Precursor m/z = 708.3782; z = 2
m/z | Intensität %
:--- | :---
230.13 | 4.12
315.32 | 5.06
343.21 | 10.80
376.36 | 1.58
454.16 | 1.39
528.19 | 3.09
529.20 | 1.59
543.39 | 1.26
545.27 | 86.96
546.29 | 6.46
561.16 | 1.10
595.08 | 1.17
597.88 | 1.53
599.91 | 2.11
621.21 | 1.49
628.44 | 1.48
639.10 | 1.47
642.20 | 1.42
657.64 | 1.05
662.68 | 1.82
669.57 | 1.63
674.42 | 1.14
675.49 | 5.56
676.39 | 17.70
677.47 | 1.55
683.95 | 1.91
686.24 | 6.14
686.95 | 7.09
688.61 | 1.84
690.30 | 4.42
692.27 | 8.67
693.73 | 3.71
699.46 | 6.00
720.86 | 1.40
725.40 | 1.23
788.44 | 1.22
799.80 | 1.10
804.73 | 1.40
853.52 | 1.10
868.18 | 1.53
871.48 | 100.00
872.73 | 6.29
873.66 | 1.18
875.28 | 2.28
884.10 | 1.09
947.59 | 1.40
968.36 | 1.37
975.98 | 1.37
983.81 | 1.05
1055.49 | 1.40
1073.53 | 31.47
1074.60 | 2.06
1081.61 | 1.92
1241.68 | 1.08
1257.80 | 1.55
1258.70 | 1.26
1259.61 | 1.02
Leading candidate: [TMT6plex]-LPTSGADPLC[Carbamidomethyl]R, 99%
Modifications: a TMT 6/10/11-plex tag on the N-terminus and carbamidomethylation on C10; Molecular formula: C57[13C]4H103N16[15N]O19S; Calculated monoisotopic mass: 1414.7441 Da; Error: -1.6 ppm; Matched intensity: 68%; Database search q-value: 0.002; Species: Homo sapiens
Identified fragments: [(545.27, "y4"), (875.28, "y8"), (1073.53, "y10"), (343.21, "b1"), (871.48, "b7"), (315.32, "a1"), (699.46, "parent-H2O++"), (546.29, "y4 13C"), (1074.60, "y10 13C")]

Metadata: Species sampled: Homo sapiens. Recorded for this sample: fraction: 2. The peptides come from proteins digested with trypsin. Which instrument and fragmentation? Orbitrap Fusion Lumos and CID. Low-resolution MS/MS; allow 0.5 m/z on fragment masses.